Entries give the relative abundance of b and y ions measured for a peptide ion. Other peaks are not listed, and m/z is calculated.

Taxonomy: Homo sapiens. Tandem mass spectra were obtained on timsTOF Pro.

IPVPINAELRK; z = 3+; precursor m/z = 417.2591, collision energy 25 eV
730.4206/100 y6
470.7823/88 y8++
568.8430/67 y10++
211.1441/56 b2
634.3923/47 b6
940.5574/43 y8
520.3166/39 y9++
416.2980/30 y3
843.5047/28 y7
545.3406/26 y4
616.3777/9 y5

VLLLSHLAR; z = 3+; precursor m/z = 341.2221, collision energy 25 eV
583.3311/100 y5
248.6532/87 y4++
696.4152/44 y6
359.2401/42 y3
496.2990/36 y4

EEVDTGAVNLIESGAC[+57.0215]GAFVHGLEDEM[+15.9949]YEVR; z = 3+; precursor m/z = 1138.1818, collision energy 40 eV
964.4193/100 y16++
884.4040/95 y15++
1357.6482/74 b13
259.0925/71 b2
1028.4486/71 y18++
1249.5699/69 y22++
697.3063/67 y11++
702.2941/67 b7
801.3625/61 b8
631.2570/59 b6
1306.5914/59 y23++
1270.6161/58 b12
1391.6442/56 y25++
358.1609/55 b3
1528.1923/55 y28++
1193.0280/52 y21++
1071.9646/48 y19++
1141.5735/46 b11
574.2355/45 b5
1136.4858/45 y20++
1356.1256/44 y24++
1028.4895/39 b10
1420.1549/26 y26++
1470.6787/25 y27++
1414.6697/24 b14
473.1878/18 b4
1619.7131/13 b30++
915.4054/12 b9